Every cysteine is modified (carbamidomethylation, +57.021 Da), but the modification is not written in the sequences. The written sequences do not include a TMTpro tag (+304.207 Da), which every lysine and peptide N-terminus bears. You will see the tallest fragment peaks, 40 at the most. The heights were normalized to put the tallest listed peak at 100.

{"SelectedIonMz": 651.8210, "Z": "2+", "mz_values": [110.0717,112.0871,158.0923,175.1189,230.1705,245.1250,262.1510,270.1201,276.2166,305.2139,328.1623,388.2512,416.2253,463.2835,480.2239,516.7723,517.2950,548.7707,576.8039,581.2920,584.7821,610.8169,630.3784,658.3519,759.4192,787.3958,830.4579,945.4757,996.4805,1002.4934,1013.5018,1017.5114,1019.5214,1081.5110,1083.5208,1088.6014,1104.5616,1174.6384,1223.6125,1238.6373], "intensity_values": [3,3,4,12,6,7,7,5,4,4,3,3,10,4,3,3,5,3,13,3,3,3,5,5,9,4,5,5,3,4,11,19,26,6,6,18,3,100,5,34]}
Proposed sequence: M[Oxidation]ELEAM[Oxidation]SR
Reliability: strong, 90%
Modified residues: oxidation on M1 and oxidation on M6; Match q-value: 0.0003; From protein: Dolichyl-diphosphooligosaccharide--protein glycosyltransferase subunit TMEM258 (TMEM258, P61165); Location: 1-8; Protein's organism: Homo sapiens
Peak identities: 112.0871 = imm R-NH3, 158.0923 = y1-NH3, 175.1189 = y1, 245.1250 = y2-NH3, 262.1510 = y2, 305.2139 = cleaved tag, 416.2253 = y4-CH4SO, 480.2239 = y4, 517.2950 = b2-CH4SO, 581.2920 = b2, 630.3784 = b3-CH4SO, 658.3519 = y6-CH4SO, 759.4192 = b4-CH4SO, 787.3958 = y7-CH4SO, 830.4579 = b5-CH4SO

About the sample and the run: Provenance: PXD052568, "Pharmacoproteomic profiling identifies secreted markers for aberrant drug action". The biological material was derived from Homo sapiens. Digestion enzyme: trypsin.